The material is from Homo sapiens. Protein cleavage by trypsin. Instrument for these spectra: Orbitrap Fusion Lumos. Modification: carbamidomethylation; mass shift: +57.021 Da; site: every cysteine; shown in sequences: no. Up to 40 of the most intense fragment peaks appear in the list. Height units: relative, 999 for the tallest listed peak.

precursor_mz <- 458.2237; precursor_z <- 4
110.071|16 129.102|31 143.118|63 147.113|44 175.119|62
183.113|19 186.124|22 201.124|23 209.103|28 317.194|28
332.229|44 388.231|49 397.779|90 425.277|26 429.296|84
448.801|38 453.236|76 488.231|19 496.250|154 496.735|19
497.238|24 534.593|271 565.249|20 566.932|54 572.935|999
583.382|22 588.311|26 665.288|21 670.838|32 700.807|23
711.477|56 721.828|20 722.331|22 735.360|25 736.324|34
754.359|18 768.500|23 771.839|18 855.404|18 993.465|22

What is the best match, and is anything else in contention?
1. LDDEARQREEAEAAAR (0.99)

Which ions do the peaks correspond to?
y15^3 572.94
y14^3 534.59
y13^3 496.25
y12^3 453.24
y1 175.12
y4 388.23
y12-NH3^2 670.84
y3 317.19
y6 588.31
y13-NH3^2 735.36
a2 201.12
b12^2 iso1 722.33
b12^2 721.83

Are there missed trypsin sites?
Number missed: 2, directly after R6 and R8.